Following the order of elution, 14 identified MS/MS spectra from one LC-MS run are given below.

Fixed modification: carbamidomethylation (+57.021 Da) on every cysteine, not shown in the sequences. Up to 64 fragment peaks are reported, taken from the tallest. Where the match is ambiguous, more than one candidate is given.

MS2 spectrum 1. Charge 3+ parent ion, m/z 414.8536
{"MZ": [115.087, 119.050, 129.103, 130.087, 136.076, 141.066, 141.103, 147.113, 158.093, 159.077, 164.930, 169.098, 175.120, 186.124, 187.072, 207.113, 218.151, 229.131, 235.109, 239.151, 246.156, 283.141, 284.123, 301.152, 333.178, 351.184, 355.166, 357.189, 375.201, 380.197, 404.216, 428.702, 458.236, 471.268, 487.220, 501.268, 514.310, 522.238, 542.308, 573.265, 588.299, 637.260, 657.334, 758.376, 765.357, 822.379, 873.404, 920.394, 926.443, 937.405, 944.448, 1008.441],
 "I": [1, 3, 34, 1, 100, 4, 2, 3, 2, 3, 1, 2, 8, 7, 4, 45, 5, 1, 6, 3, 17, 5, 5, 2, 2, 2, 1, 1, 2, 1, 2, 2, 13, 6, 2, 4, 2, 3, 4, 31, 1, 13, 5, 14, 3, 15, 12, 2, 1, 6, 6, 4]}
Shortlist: {"AYADGKDM(ox)EAR": 0.99}
Peak assignments: Y immonium at 136.076 | y1-NH3 at 158.093 | int. AD-CO at 159.077 | y1 at 175.120 | int. GK at 186.124 | int. AD at 187.072 | a2 at 207.113 | y2-NH3 at 229.131 | b2 at 235.109 | y2 at 246.156 | int. DGK at 301.152 | y3-H2O at 357.189 | y3 at 375.201 | y4-CH4SO at 458.236 | y4 at 522.238 | y5-CH4SO at 573.265 | y5 at 637.260 | y7-CH4SO at 758.376 | y6 at 765.357 | y7 at 822.379 | y8-CH4SO at 873.404 | y8 at 937.405 | y9-CH4SO at 944.448 | y9 at 1008.441
Probably mixed in: VRTNADSPADAK, charge 3, m/z 415.55; its peaks: y1 at 147.113 | y2 at 218.151 | y3 at 333.178 | y4 at 404.216 | b4 at 471.268 | y5 at 501.268 | b5 at 542.308 | y6 at 588.299 | b6 at 657.334

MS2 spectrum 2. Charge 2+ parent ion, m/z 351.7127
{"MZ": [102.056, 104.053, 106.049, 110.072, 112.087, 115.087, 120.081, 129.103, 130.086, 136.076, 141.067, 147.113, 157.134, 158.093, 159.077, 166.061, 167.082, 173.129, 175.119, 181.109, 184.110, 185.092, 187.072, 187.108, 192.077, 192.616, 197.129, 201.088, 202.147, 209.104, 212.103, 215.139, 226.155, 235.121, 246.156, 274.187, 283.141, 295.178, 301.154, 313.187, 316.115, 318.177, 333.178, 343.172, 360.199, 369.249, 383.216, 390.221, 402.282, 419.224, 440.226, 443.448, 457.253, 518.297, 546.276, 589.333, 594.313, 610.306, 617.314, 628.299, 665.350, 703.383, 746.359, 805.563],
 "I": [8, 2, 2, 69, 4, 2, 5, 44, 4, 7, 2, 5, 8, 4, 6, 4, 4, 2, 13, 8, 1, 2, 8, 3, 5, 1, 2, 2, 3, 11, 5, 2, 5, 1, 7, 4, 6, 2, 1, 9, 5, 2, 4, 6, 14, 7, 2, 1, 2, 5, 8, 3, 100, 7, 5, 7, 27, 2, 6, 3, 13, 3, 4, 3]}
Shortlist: {"IAVTGNK": 0.90}
Peak assignments: y1-H2O at 129.103 | y1-NH3 at 130.086 | y1 at 147.113 | a2 at 157.134 | y3-NH3 at 301.154 | y3 at 318.177 | y4 at 419.224 | y5 at 518.297 | y6 at 589.333
Probably mixed in: SPKGEEIAHPNAR, charge 4, m/z 352.19; its peaks: y1 at 175.119 | b2 at 185.092 | y2 at 246.156 | b3 at 313.187 | y3 at 360.199 | y4 at 457.253 | y5 at 594.313 | b6 at 628.299 | y6 at 665.350

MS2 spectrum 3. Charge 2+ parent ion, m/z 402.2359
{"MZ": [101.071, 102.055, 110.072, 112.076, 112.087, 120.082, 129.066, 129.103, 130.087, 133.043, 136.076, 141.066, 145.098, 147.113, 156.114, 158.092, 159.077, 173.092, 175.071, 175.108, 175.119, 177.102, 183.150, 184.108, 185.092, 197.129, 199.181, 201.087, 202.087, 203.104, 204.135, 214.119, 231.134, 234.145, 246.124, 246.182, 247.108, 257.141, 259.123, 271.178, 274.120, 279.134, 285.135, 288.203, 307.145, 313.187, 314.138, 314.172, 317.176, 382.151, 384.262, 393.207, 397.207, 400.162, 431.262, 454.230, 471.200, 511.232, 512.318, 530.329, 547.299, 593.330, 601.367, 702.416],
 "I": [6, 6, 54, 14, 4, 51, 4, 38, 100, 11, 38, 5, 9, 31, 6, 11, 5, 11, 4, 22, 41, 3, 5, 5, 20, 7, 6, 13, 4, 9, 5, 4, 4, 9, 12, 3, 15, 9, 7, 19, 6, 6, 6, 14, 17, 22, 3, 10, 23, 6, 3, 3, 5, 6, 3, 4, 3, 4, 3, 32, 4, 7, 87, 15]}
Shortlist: {"TTAEILR": 0.99}
Peak assignments: E immonium at 102.055 | R-NH3 immonium at 112.087 | y1-NH3 at 158.092 | a2 at 175.108 | y1 at 175.119 | b2-H2O at 185.092 | b2 at 203.104 | y2-NH3 at 271.178 | y2 at 288.203 | int. AEI at 314.172 | y3-NH3 at 384.262 | y4-H2O at 512.318 | y4 at 530.329 | y5 at 601.367 | y6 at 702.416

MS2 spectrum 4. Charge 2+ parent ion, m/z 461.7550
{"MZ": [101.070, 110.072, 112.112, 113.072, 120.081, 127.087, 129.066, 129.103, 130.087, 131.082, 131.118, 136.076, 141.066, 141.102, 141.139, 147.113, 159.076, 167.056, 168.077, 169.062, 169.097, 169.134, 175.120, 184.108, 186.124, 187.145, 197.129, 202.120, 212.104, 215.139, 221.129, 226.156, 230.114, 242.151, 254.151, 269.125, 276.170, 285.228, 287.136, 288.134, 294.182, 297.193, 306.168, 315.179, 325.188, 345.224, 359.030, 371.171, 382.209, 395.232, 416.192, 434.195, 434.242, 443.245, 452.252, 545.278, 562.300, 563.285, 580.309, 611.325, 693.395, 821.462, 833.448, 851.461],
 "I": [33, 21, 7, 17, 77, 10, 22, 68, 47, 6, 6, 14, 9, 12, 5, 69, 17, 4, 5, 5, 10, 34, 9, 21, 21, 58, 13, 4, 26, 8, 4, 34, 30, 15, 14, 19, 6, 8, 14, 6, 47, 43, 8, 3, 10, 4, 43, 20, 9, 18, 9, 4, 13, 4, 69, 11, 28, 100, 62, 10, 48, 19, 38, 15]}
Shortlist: {"AGTIQGTFK": 0.99}
Peak assignments: a2 at 101.070 | F immonium at 120.081 | b2 at 129.066 | y1-H2O at 129.103 | y1-NH3 at 130.087 | int. GT-CO at 131.082 | int. GT-H2O at 141.066 | y1 at 147.113 | int. GT at 159.076 | int. TI-CO at 187.145 | int. TI-H2O at 197.129 | a3 at 202.120 | b3-H2O at 212.104 | int. TI at 215.139 | b3 at 230.114 | int. IQ at 242.151 | int. QGT-H2O at 269.125 | y2-H2O at 276.170 | int. QGT at 287.136 | y2 at 294.182 | b4-H2O at 325.188 | y3 at 395.232 | y4-H2O at 434.242 | y4 at 452.252 | y5-H2O at 562.300 | y5-NH3 at 563.285 | y5 at 580.309 | y6 at 693.395 | y8-H2O at 833.448 | y8 at 851.461

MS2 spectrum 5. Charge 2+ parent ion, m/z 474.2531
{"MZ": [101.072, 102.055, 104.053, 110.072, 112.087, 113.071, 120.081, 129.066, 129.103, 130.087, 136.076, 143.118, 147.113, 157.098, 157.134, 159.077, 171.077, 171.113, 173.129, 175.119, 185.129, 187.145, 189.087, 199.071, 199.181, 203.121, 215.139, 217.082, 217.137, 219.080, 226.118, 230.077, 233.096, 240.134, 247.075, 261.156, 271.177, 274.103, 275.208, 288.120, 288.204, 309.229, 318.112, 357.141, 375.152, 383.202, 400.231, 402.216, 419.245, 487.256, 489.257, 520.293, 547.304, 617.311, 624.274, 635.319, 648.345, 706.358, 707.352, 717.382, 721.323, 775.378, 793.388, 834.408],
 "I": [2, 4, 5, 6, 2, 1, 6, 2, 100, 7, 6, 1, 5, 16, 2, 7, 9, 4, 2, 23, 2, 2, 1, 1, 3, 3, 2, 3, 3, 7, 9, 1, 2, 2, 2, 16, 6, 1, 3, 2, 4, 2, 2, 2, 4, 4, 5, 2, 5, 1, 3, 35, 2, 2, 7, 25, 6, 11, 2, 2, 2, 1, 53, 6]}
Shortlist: {"LGETFPQR": 0.90}
Peak assignments: Q immonium at 101.072 | E immonium at 102.055 | R-NH3 immonium at 112.087 | F immonium at 120.081 | a2 at 143.118 | b2 at 171.113 | y1 at 175.119 | y3-NH3 at 383.202 | y3 at 400.231 | y4 at 547.304 | y5 at 648.345 | y7 at 834.408
Probably mixed in: GVSADTMIR, charge 2, m/z 475.24; its peaks: b2 at 157.098 | y2 at 288.204 | y3 at 419.245 | y4 at 520.293 | y5 at 635.319 | y6 at 706.358 | y7 at 793.388

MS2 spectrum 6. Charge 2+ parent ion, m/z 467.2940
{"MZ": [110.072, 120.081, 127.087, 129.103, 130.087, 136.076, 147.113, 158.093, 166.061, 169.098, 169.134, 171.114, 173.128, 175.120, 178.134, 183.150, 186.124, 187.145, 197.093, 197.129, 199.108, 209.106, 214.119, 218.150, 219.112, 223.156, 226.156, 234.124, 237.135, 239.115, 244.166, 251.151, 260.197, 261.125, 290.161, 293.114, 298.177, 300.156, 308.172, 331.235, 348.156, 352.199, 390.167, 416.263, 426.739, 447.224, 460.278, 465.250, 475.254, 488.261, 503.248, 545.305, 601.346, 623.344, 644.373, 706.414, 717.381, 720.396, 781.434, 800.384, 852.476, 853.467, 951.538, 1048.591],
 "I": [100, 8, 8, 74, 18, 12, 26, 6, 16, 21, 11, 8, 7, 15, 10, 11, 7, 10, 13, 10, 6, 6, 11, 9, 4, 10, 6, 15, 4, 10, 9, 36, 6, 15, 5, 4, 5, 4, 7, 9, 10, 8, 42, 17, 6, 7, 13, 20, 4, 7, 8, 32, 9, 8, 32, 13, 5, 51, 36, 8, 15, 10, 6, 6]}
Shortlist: {"KVFAEVLK": 0.90}
Peak assignments: F immonium at 120.081 | y1-H2O at 129.103 | y1-NH3 at 130.087 | y1 at 147.113 | y2 at 260.197 | y6 at 706.414

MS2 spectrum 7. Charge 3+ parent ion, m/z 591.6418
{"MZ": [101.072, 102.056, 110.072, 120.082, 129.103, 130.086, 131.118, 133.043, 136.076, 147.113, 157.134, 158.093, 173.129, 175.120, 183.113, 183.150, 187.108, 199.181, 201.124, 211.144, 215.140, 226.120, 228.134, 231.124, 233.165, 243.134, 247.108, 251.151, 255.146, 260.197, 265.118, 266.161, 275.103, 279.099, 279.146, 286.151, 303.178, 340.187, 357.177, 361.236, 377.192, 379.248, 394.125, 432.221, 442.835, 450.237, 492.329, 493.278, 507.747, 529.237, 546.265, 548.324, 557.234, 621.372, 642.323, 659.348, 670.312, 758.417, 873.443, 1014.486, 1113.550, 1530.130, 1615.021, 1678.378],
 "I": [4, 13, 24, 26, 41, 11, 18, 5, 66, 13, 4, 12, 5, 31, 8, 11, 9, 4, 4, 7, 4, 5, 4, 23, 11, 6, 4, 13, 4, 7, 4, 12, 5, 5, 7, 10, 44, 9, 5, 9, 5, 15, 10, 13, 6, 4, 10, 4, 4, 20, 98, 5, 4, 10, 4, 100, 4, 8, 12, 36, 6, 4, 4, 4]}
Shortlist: {"KHLLEYDDVLNEQR with an M+1 precursor": 0.90}
Peak assignments: Q immonium at 101.072 | E immonium at 102.056 | H immonium at 110.072 | Y immonium at 136.076 | y1-NH3 at 158.093 | y1 at 175.120 | int. LE-CO at 215.140 | int. LN at 228.134 | int. LE at 243.134 | int. HL at 251.151 | y4-NH3++ at 265.118 | b2 at 266.161 | int. YD at 279.099 | y2-NH3 at 286.151 | y2 at 303.178 | int. LNE at 357.177 | b3-H2O at 361.236 | b3 at 379.248 | int. YDD at 394.125 | y3 at 432.221 | b7++ at 450.237 | b4 at 492.329 | int. HLLE at 493.278 | b8++ at 507.747 | y4-NH3 at 529.237 | y4 at 546.265 | b5 at 621.372 | y5-NH3 at 642.323 | y5 at 659.348 | y6 at 758.417 | y7 at 873.443 | b8 at 1014.486 | b9 at 1113.550

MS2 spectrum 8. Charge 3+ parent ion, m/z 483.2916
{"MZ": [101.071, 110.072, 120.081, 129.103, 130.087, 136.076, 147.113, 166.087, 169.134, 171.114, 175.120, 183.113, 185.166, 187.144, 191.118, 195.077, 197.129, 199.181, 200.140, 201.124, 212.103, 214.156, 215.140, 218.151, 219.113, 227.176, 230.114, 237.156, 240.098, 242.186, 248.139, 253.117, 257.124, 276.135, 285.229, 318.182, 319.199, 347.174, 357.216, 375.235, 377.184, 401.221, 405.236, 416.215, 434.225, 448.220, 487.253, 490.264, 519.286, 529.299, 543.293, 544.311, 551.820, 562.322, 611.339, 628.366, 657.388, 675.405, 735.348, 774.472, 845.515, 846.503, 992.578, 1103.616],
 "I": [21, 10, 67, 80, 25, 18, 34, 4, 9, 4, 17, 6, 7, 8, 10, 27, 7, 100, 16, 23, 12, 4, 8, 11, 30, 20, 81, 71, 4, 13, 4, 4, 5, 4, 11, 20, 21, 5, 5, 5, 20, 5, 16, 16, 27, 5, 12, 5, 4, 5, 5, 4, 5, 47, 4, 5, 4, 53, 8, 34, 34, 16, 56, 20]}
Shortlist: {"LLTQFAVIKDTAK": 0.99}
Peak assignments: Q immonium at 101.071 | F immonium at 120.081 | y1-H2O at 129.103 | y1-NH3 at 130.087 | y1 at 147.113 | int. AV at 171.114 | int. LT-CO at 187.144 | int. FA-CO at 191.118 | int. LT-H2O at 197.129 | a2 at 199.181 | y2-H2O at 200.140 | y2-NH3 at 201.124 | int. TQ-H2O at 212.103 | int. LT at 215.140 | y2 at 218.151 | int. FA at 219.113 | b2 at 227.176 | int. TQ at 230.114 | int. IK at 242.186 | int. QF-CO at 248.139 | int. QF at 276.135 | int. FAV at 318.182 | y3 at 319.199 | int. QFA at 347.174 | int. IKD at 357.216 | int. TQF at 377.184 | y4-H2O at 416.215 | y4 at 434.225 | int. TQFA at 448.220 | int. LTQF at 490.264 | y5-H2O at 544.311 | y10-H2O++ at 551.820 | y5 at 562.322 | y6-H2O at 657.388 | y6 at 675.405 | y7 at 774.472 | y8 at 845.515 | y9 at 992.578 | y10-NH3 at 1103.616

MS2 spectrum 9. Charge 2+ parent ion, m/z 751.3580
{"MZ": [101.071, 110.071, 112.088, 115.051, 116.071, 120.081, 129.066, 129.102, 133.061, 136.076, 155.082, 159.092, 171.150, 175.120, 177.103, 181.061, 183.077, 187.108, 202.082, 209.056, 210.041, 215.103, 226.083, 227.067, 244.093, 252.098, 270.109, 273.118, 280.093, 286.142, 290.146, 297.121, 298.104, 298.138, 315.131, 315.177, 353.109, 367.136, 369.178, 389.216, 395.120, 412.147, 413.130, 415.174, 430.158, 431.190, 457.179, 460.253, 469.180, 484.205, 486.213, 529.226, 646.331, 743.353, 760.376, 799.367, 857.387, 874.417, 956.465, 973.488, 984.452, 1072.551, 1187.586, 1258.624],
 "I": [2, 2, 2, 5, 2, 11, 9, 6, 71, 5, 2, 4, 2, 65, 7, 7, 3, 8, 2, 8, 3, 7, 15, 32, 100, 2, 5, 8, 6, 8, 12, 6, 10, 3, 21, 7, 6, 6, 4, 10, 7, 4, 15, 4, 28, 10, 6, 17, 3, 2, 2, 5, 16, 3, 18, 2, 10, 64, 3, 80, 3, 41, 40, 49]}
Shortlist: {"DQADVVNNWAVDR": 0.99}
Peak assignments: Q immonium at 101.071 | R-NH3 immonium at 112.088 | W immonium at 159.092 | y1 at 175.120 | int. DV-CO at 187.108 | int. DV at 215.103 | b2-H2O at 226.083 | b2-NH3 at 227.067 | b2 at 244.093 | y2-NH3 at 273.118 | int. ADV at 286.142 | y2 at 290.146 | b3-H2O at 297.121 | b3-NH3 at 298.104 | b3 at 315.131 | y3 at 389.216 | b4-H2O at 412.147 | b4-NH3 at 413.130 | int. NNW at 415.174 | b4 at 430.158 | y4 at 460.253 | int. NNWA at 486.213 | b5 at 529.226 | y5 at 646.331 | y6-NH3 at 743.353 | y6 at 760.376 | y7-NH3 at 857.387 | y7 at 874.417 | y8-NH3 at 956.465 | y8 at 973.488 | y9 at 1072.551 | y10 at 1187.586 | y11 at 1258.624

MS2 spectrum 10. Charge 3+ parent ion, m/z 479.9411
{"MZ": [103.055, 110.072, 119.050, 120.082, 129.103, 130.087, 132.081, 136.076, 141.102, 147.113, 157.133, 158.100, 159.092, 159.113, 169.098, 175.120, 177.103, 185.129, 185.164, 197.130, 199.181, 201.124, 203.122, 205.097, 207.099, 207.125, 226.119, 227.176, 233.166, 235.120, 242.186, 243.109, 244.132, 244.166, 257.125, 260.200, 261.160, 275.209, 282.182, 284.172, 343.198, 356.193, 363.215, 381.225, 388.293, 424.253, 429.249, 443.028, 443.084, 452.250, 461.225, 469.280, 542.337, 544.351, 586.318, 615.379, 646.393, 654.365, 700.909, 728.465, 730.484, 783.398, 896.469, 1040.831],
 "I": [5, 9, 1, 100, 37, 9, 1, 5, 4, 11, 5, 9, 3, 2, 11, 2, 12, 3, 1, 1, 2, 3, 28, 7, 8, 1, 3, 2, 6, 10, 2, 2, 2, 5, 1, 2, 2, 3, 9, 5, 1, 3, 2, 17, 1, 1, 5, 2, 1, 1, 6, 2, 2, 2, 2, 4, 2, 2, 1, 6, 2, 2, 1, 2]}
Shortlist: {"IPAIFIESSVPHK": 0.95}
Peak assignments: H immonium at 110.072 | F immonium at 120.082 | y1-H2O at 129.103 | y1-NH3 at 130.087 | int. PA-CO at 141.102 | y1 at 147.113 | int. AI-CO at 157.133 | int. PA at 169.098 | int. AI at 185.129 | int. VP at 197.130 | int. PH-CO at 207.125 | int. IF-CO at 233.166 | int. PH at 235.120 | int. IF at 261.160 | b3 at 282.182 | y2 at 284.172 | y3-H2O at 363.215 | y3 at 381.225 | int. PAIF at 429.249 | b5 at 542.337 | y6 at 654.365 | y7 at 783.398 | y8 at 896.469

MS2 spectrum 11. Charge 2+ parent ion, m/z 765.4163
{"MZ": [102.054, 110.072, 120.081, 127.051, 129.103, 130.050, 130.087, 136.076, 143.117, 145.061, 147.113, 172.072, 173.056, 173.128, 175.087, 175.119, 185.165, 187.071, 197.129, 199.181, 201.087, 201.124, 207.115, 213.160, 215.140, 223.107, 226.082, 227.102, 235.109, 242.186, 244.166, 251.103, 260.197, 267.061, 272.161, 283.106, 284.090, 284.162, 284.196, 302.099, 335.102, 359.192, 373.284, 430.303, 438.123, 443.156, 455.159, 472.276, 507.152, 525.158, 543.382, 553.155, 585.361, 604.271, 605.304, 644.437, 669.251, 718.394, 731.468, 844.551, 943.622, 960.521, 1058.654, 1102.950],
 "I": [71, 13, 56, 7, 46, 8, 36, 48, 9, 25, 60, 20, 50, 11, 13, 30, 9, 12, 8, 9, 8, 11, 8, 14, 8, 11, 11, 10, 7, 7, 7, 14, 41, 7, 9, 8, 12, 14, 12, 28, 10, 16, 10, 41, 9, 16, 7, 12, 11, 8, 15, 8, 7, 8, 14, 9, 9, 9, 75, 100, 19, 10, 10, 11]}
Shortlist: {"DGENGNVLSTLGLIK": 0.99}
Peak assignments: E immonium at 102.054 | y1-H2O at 129.103 | y1-NH3 at 130.087 | a2 at 145.061 | y1 at 147.113 | int. NG at 172.072 | b2 at 173.056 | int. LS-CO at 173.128 | int. VL-CO at 185.165 | int. GE at 187.071 | int. TL-H2O at 197.129 | int. LS at 201.124 | int. VL at 213.160 | int. TL at 215.140 | y2-H2O at 242.186 | y2 at 260.197 | int. TLG at 272.161 | b3-H2O at 284.090 | int. LGL at 284.196 | b3 at 302.099 | int. STLG at 359.192 | y3 at 373.284 | y4 at 430.303 | y5 at 543.382 | y6 at 644.437 | b7-NH3 at 669.251 | y7 at 731.468 | y8 at 844.551 | y9 at 943.622

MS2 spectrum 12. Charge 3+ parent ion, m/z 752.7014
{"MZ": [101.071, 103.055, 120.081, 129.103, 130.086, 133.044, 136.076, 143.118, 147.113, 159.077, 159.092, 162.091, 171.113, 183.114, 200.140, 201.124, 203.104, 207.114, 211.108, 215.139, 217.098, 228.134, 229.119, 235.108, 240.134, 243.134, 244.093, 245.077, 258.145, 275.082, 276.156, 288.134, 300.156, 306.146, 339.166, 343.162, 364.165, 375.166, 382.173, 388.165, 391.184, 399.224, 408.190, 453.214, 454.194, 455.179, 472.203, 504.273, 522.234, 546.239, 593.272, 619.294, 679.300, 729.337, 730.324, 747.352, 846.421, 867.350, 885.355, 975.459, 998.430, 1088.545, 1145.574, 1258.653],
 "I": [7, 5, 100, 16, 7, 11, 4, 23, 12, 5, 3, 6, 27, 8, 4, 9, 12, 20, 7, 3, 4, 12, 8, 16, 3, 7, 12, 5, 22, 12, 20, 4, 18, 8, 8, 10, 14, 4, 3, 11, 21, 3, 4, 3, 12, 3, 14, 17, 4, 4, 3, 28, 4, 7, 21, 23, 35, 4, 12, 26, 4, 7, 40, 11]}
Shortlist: {"FSFASACNLLGLEVQDLDEK": 0.99}
Peak assignments: Q immonium at 101.071 | F immonium at 120.081 | y1-H2O at 129.103 | y1-NH3 at 130.086 | C(cam) immonium at 133.044 | int. LG-CO at 143.118 | y1 at 147.113 | int. AS at 159.077 | int. LG at 171.113 | int. NL-CO at 200.140 | int. EV-CO at 201.124 | a2 at 207.114 | int. EV-H2O at 211.108 | int. LE-CO at 215.139 | b2-H2O at 217.098 | int. NL at 228.134 | int. EV at 229.119 | b2 at 235.108 | int. LE at 243.134 | int. QD at 244.093 | int. DE at 245.077 | y2-H2O at 258.145 | int. CN at 275.082 | y2 at 276.156 | int. SFA-H2O at 288.134 | int. GLE at 300.156 | int. SFA at 306.146 | int. VQD at 343.162 | b3-H2O at 364.165 | b3 at 382.173 | int. CNL at 388.165 | y3 at 391.184 | int. GLEV at 399.224 | b4 at 453.214 | int. EVQD at 472.203 | y4 at 504.273 | b5-H2O at 522.234 | b6-H2O at 593.272 | y5 at 619.294 | y6-H2O at 729.337 | y6-NH3 at 730.324 | y6 at 747.352 | y7 at 846.421 | b8-H2O at 867.350 | b8 at 885.355 | y8 at 975.459 | b9 at 998.430 | y9 at 1088.545 | y10 at 1145.574 | y11 at 1258.653

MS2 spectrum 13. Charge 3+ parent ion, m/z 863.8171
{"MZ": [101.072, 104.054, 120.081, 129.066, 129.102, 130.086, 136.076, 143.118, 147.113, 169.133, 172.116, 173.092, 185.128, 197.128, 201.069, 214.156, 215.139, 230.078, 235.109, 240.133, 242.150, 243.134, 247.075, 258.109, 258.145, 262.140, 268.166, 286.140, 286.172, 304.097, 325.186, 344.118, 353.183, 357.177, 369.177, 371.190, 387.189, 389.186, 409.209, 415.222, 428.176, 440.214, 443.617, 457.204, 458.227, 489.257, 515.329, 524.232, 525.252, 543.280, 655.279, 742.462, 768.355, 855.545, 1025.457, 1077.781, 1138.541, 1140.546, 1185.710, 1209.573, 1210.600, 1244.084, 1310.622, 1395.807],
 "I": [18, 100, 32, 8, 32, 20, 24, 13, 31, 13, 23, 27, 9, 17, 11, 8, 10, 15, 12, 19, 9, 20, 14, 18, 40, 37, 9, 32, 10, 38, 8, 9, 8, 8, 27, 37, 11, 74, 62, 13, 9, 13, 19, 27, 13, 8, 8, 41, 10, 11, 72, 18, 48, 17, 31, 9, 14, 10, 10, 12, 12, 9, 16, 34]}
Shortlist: {"NDNIIISVEPVPDSQLINILNLR": 0.90}
Peak assignments: Q immonium at 101.072 | b2 at 230.078 | b3 at 344.118 | b4 at 457.204 | y4 at 515.329 | y6 at 742.462 | y7 at 855.545 | y12 at 1395.807
Probably mixed in: MDGITALEQIMDFDK, charge 2, m/z 863.91; its peaks: y1 at 147.113 | b2 at 247.075 | y2 at 262.140 | b3 at 304.097 | y3 at 409.209 | y4 at 524.232 | y5 at 655.279 | y8 at 1025.457 | y9 at 1138.541

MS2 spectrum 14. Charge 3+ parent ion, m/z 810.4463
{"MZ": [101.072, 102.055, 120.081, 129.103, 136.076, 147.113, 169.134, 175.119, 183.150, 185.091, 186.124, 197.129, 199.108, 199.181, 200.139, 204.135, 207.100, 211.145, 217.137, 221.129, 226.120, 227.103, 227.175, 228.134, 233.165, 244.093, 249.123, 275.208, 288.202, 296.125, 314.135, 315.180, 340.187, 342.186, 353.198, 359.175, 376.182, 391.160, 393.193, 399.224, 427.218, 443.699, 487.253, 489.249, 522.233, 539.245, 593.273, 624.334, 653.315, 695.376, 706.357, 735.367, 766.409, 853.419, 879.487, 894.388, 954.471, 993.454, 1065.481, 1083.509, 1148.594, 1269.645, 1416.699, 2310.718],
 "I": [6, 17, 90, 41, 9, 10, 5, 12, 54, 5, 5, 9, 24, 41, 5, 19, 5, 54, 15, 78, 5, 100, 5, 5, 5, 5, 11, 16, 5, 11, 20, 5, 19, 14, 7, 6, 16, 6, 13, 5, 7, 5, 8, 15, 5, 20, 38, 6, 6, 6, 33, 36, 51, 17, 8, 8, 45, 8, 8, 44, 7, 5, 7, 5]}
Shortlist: {"LIPLMILNMLEGKDLPVYGDGK": 0.90}
Peak assignments: E immonium at 102.055 | y1-H2O at 129.103 | Y immonium at 136.076 | y1 at 147.113 | y2-H2O at 186.124 | a2 at 199.181 | y2 at 204.135 | b2 at 227.175 | y4 at 376.182 | y5 at 539.245 | y7 at 735.367 | y11 at 1148.594
Probably mixed in: TSM(ox)DSDKIVENIETFLAEMSR, charge 3, m/z 811.38; its peaks: y1 at 175.119 | y3 at 393.193 | y4 at 522.233 | y5 at 593.273 | y6 at 706.357 | y7 at 853.419 | b8 at 894.388 | y8 at 954.471 | b9 at 993.454 | y9 at 1083.509

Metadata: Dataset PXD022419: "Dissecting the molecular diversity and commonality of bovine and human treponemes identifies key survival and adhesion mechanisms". Experimental condition: material: cell pellet. Enzyme: trypsin. The measurements were made on Q Exactive.